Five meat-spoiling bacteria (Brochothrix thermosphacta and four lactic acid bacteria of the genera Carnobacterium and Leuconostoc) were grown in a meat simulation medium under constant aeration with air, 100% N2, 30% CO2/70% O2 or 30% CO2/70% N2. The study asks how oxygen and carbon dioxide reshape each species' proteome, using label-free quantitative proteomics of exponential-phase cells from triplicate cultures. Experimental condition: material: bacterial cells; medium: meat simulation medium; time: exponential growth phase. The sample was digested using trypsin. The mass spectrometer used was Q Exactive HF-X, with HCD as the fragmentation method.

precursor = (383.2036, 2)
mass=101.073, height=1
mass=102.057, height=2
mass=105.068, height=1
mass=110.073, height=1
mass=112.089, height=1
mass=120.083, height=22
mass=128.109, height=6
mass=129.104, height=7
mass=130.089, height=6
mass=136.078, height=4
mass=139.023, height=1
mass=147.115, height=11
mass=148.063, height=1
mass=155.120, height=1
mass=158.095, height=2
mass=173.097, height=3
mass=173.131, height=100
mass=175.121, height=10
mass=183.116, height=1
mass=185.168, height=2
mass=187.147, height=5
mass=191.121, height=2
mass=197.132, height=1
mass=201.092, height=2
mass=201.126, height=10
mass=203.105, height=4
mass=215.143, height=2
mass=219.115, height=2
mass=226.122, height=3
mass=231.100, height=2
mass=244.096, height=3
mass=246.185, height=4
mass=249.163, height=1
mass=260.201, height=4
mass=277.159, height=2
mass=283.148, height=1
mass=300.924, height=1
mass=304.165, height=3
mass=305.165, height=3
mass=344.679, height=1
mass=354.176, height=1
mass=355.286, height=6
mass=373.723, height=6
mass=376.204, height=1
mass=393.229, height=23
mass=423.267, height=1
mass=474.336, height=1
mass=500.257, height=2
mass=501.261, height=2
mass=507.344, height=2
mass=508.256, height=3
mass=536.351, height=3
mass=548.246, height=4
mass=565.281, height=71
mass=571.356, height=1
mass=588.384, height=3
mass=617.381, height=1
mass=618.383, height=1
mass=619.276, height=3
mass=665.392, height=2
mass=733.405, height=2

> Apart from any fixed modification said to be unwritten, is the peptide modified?
No, none to report.

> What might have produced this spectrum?
SIGDAFR (high, 90%)

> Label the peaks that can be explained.
175.121	y1
393.229	y3
508.256	y4
565.281	y5
201.126	b2
158.095	y1-NH3
305.165	y2-NH3
376.204	y3-NH3
183.116	b2-H2O
173.131	a2
191.121	internal-AF-CO
219.115	internal-AF
244.096	internal-GDA
112.089	immonium R-NH3
120.083	immonium F

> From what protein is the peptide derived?
3-oxoacyl-[acyl-carrier-protein] synthase 2 (fabF, A0A1D2KUI8, Brochothrix thermosphacta), residues 169 to 175.